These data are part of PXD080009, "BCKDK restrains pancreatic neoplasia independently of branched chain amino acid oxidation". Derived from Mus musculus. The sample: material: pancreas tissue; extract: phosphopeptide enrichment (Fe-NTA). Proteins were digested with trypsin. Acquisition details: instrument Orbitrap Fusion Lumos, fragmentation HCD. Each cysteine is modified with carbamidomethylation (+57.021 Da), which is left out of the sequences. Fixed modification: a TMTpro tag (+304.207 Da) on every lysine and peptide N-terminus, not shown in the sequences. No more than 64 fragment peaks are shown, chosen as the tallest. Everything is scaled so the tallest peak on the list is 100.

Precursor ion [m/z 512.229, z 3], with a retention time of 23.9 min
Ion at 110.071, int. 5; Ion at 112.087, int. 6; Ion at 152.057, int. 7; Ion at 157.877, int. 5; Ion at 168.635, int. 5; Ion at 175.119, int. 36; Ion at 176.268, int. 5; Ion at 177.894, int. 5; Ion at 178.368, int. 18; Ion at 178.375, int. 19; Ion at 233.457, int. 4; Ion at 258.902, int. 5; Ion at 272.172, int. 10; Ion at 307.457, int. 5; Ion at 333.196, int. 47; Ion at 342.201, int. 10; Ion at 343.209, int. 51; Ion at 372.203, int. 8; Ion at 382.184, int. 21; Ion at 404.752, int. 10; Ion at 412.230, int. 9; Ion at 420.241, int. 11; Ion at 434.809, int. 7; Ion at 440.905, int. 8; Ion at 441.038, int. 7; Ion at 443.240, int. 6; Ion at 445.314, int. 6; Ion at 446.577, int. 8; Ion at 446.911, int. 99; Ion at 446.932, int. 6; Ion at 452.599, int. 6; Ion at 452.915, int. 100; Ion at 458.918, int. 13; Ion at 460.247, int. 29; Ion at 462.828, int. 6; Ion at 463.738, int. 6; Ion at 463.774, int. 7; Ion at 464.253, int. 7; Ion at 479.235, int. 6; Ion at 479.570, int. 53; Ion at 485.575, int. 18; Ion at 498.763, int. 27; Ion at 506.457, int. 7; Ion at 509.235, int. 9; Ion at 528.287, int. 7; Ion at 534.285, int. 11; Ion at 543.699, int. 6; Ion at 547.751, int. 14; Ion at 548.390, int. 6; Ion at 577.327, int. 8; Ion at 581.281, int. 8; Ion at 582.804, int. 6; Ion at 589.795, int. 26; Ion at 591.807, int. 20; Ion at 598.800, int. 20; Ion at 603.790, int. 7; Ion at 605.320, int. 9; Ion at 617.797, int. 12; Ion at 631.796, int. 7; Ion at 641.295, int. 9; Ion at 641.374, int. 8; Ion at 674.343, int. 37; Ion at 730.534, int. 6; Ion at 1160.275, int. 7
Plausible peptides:
- DGGAS(ph)PRS(ph)PAR (confidence 99%)
PTMs: phosphorylation on S5 and phosphorylation on S8
Matched intensity: 34%
Species: Mus musculus
Residues the ladder does not order: P6-S8, P9-A10
Marked peaks: 112.087 [imm R-NH3]; 175.119 [y1]; 333.196 [y6-H3PO4 2+]; 343.209 [y3]; 382.184 [y6 2+]; 412.230 [y4-H3PO4]; 420.241 [b1]; 464.253 [b7-H3PO4 2+]; 479.570 [prec-H3PO4 3+]; 509.235 [y10-H3PO4 2+]; 534.285 [b3]; 547.751 [b8-H3PO4 2+]; 577.327 [a4]; 605.320 [b4]; 631.796 [b10-H3PO4 2+]; 674.343 [b5-H3PO4]